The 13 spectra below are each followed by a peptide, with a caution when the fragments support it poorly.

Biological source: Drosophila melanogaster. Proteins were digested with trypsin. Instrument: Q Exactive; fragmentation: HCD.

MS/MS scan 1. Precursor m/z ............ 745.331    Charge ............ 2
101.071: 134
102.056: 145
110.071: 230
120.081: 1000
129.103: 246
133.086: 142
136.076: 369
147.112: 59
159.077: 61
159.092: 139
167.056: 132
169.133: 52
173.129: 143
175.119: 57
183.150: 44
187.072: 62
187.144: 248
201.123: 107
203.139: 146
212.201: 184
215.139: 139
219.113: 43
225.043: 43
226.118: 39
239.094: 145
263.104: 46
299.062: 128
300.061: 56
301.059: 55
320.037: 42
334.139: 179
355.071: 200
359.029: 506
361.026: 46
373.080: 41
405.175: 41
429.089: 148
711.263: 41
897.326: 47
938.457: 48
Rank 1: no peptide assigned
Observed mass: 1488.647 Da

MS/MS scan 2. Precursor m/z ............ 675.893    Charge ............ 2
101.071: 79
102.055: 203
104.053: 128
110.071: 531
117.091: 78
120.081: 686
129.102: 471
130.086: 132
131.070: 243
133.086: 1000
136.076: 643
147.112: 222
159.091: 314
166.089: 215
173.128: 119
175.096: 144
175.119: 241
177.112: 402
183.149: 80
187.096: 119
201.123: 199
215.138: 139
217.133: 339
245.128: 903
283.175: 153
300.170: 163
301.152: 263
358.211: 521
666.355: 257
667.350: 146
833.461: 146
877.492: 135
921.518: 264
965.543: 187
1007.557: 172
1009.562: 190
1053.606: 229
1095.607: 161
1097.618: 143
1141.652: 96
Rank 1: no confident match
Observed mass: 1349.771 Da

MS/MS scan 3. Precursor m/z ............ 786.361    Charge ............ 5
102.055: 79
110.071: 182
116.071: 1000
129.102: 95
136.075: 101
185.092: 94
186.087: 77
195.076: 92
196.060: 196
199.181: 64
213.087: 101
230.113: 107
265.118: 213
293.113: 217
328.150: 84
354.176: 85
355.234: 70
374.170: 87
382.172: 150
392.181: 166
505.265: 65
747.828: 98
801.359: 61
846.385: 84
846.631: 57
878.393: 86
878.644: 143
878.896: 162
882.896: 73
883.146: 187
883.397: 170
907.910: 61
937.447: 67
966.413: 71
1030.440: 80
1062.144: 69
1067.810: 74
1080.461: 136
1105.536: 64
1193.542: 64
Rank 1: EYVLLHENSKEDQEDDDVHIKDEPHDAPTEVANP (0.60)
Observed mass: 3926.769 Da
Ions assigned:
a1: 102.055
immonium H: 110.071
y1: 116.071
immonium Y: 136.075
internal-AN: 186.087
y2-NH3: 213.087
y2: 230.113
a2: 265.118
b2: 293.113
internal-PTE: 328.150
b3-H2O: 374.170
b3: 392.181
b4: 505.265
b17++: 1030.440
b27+++: 1067.810

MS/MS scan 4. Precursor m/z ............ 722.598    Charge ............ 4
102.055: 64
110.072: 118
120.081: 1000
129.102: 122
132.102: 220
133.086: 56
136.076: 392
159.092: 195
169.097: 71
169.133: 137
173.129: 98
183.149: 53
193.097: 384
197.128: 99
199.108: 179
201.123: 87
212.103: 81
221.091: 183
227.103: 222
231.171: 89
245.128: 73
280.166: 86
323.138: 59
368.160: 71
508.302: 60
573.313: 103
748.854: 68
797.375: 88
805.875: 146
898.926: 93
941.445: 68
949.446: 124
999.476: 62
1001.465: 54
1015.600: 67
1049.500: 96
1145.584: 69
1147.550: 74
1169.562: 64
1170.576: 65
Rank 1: no peptide assigned
Observed mass: 2886.363 Da

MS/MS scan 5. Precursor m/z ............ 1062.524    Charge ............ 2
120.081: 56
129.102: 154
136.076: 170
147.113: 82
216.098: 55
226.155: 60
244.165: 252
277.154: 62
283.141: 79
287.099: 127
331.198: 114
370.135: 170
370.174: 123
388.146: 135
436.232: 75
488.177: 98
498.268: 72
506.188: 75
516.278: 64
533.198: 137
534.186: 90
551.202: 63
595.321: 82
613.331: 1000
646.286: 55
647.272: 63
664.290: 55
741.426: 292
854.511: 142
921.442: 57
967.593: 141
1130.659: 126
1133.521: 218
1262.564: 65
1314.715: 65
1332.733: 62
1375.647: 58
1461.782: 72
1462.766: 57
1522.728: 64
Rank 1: not identified
Observed mass: 2123.033 Da

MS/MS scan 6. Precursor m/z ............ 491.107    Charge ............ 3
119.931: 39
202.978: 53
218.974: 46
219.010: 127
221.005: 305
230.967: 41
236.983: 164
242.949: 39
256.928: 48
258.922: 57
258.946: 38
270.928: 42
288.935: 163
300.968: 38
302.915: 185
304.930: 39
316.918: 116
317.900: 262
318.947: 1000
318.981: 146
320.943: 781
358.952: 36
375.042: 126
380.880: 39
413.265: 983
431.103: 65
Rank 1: not identified
Observed mass: 1470.299 Da

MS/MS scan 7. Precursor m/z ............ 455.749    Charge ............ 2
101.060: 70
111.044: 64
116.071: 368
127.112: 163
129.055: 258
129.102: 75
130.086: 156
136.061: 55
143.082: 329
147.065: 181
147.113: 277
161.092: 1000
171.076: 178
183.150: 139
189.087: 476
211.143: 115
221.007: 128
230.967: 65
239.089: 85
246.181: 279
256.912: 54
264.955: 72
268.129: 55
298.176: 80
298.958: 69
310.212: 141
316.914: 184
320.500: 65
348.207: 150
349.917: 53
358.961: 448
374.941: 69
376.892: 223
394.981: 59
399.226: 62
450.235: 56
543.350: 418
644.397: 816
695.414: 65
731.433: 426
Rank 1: none found
Observed mass: 909.483 Da

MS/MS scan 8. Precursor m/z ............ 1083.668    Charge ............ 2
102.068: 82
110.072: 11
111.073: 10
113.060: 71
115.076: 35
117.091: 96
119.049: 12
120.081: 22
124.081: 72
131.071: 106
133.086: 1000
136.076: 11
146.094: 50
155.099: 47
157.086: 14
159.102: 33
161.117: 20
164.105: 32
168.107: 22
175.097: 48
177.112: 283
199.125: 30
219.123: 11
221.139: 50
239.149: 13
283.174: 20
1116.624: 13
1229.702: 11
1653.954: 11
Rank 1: none found
Observed mass: 2165.321 Da

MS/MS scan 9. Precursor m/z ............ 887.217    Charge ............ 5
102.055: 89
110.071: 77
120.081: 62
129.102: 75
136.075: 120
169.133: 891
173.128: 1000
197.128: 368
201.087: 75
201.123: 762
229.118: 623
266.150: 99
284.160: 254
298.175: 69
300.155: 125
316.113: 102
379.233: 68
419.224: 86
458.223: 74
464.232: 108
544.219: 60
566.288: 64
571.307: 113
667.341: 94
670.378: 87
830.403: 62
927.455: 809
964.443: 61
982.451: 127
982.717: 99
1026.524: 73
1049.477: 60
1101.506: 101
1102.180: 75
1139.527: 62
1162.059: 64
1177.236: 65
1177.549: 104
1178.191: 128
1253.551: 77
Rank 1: no confident match
Observed mass: 4431.049 Da

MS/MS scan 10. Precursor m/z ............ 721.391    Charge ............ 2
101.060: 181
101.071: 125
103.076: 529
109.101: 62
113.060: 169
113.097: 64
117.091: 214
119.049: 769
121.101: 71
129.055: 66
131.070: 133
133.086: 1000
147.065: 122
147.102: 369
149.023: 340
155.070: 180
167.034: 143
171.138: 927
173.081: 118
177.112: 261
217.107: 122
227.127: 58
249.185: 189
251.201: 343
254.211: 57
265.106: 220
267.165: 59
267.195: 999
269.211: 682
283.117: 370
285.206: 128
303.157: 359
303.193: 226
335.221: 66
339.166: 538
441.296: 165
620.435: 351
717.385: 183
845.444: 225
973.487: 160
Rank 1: no confident match
Observed mass: 1440.767 Da

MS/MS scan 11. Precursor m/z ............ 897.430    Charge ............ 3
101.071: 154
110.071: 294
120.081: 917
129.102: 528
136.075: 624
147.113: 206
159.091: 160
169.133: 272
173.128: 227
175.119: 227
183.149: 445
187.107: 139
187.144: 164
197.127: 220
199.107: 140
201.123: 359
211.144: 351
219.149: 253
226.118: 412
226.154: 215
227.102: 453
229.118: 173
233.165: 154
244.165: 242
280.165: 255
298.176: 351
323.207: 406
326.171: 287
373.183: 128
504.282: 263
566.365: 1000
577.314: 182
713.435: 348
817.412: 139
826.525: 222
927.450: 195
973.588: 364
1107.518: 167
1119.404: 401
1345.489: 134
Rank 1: no confident match
Observed mass: 2689.268 Da

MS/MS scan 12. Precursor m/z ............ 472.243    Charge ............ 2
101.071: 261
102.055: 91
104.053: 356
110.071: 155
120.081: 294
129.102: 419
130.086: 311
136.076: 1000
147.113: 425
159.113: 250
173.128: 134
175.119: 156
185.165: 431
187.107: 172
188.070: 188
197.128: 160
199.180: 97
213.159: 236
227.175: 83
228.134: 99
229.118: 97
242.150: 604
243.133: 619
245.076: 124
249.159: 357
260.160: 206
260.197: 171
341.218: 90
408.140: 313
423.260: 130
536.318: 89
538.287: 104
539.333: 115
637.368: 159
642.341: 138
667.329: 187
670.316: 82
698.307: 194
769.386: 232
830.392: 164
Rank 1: LYEDYLK (0.98)
Molecular formula: C45H66N8O14
Explained intensity: 39%
Protein: LD25466p (Dmel\CG5776, Q9VK63)
Observed mass: 942.471 Da
Ions assigned:
immonium E: 102.055
y1-H2O: 129.102
y1-NH3: 130.086
immonium Y: 136.076
y1: 147.113
a2: 249.159
y2: 260.197
internal-YED: 408.140
y3: 423.260
y4: 538.287
y5: 667.329
y6: 830.392

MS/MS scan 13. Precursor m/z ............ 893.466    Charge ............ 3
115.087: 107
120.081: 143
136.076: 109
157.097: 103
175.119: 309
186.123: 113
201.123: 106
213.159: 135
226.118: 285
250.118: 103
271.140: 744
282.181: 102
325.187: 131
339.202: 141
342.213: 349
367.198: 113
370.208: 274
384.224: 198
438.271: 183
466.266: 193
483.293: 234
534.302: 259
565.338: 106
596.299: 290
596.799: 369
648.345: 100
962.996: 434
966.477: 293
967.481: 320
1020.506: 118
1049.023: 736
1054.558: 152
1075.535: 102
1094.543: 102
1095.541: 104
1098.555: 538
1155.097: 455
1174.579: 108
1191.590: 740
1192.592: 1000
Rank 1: no reliable match
Observed mass: 2677.376 Da